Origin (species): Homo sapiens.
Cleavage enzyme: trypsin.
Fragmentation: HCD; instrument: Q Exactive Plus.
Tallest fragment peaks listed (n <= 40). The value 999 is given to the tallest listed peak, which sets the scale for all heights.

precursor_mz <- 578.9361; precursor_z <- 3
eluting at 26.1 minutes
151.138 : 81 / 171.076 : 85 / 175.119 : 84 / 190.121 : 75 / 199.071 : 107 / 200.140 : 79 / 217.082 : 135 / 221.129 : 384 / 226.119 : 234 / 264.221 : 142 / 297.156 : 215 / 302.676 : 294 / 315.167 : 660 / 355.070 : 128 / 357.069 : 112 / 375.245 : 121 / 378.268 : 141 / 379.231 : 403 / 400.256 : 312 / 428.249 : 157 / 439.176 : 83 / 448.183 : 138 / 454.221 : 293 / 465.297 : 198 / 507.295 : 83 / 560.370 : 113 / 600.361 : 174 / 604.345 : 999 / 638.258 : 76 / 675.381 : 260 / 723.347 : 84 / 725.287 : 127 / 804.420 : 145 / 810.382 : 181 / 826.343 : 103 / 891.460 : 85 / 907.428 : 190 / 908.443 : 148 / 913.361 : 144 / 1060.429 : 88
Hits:
- TPGNGDGGSTSEAPQPPR[Label:13C(6)15N(4)]	90%
Mods: a heavy SILAC label on R18; Precursor mass error: +1.2 ppm; Backbone bonds with an ion: 6 of 17; From protein: Mortality factor 4-like protein 2 (MORF4L2, Q15014); Taxon: Homo sapiens; Neutral mass: 1733.786 Da; Order taken from the database: T1-T10, P16-R18
Identified fragments:
151.138 : 81 [unknown] / 171.076 : 85 [unknown] / 175.119 : 84 [unknown] / 190.121 : 75 [y3++] / 199.071 : 107 [unknown] / 200.140 : 79 [unknown] / 217.082 : 135 [unknown] / 221.129 : 384 [unknown] / 226.119 : 234 [unknown] / 264.221 : 142 [unknown] / 297.156 : 215 [int. APQ] / 302.676 : 294 [y5++] / 315.167 : 660 [unknown] / 355.070 : 128 [unknown] / 357.069 : 112 [unknown] / 375.245 : 121 [unknown] / 378.268 : 141 [unknown] / 379.231 : 403 [y3+] / 400.256 : 312 [unknown] / 428.249 : 157 [unknown] / 439.176 : 83 [unknown] / 448.183 : 138 [unknown] / 454.221 : 293 [unknown] / 465.297 : 198 [unknown] / 507.295 : 83 [y4+] / 560.370 : 113 [unknown] / 600.361 : 174 [unknown] / 604.345 : 999 [y5+] / 638.258 : 76 [b8-H2O+] / 675.381 : 260 [y6+] / 723.347 : 84 [unknown] / 725.287 : 127 [b9-H2O+] / 804.420 : 145 [y7+] / 810.382 : 181 [unknown] / 826.343 : 103 [b10-H2O+] / 891.460 : 85 [y8+] / 907.428 : 190 [unknown] / 908.443 : 148 [unknown] / 913.361 : 144 [b11-H2O+] / 1060.429 : 88 [b12+]